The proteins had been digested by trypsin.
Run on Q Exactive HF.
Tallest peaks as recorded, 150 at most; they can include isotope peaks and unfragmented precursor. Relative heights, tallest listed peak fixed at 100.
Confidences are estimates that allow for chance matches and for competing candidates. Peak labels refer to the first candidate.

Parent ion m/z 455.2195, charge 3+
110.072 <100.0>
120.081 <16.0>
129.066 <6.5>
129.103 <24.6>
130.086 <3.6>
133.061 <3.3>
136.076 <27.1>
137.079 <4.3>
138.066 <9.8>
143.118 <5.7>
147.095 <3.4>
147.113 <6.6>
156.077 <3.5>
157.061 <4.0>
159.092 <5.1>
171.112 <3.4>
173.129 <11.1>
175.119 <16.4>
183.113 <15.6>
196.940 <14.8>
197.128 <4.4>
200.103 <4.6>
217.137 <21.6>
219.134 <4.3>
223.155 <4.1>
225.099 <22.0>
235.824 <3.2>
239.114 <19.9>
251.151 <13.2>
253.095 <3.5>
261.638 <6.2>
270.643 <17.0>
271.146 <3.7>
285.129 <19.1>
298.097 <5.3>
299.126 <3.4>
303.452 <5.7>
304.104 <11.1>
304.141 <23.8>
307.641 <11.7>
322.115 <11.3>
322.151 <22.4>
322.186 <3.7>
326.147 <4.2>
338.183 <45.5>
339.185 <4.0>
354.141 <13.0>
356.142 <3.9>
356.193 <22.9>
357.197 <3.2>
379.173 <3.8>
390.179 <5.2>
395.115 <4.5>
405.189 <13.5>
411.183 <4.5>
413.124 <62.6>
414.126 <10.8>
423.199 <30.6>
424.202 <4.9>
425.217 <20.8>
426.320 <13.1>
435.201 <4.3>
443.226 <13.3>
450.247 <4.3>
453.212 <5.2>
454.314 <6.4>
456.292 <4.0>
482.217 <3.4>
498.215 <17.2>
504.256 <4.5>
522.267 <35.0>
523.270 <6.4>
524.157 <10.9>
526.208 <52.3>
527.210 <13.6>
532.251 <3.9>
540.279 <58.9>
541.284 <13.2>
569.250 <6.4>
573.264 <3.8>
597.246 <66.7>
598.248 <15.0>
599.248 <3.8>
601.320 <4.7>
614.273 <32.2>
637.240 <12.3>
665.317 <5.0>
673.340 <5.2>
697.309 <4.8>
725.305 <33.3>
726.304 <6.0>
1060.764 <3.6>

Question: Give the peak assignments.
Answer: 219.134 y2 +TV, 356.193 y3 +H, 443.226 y4 +S, 540.279 y5 +P, 270.643 y5++, 413.124 b3 +DC[Carbamidomethyl]H, 526.208 b4 +L, 597.246 b5 +A, 299.126 b5++, 725.305 b6 +Q, 573.264 b10++, 338.183 y3-H2O, 425.217 y4-H2O, 522.267 y5-H2O, 261.638 y5-H2O++, 395.115 b3-H2O, 498.215 a4, 569.250 a5, 697.309 a6, 197.128 internal VP, 200.103 internal AQ, 223.155 internal HL-CO, 225.099 internal SH, 239.114 internal HT, 251.151 internal HL, 298.097 internal C[Carbamidomethyl]H, 304.141 internal PSH-H2O, 322.151 internal PSH, 322.186 internal HLA, 326.147 internal SHT, 411.183 internal C[Carbamidomethyl]HL, 423.199 internal PSHT, 450.247 internal HLAQ, 482.217 internal C[Carbamidomethyl]HLA, 110.072 immonium H, 271.146 y5++ isotope, 339.185 y3-H2O isotope, 357.197 y3 isotope, 414.126 b3 isotope, 424.202 internal PSHT isotope, 523.270 y5-H2O isotope, 527.210 b4 isotope, 541.284 y5 isotope, 598.248 b5 isotope, 599.248 b5 2nd isotope, 726.304 b6 isotope

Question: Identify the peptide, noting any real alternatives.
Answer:
#1 DC[Carbamidomethyl]HLAQVPSHTV, 99%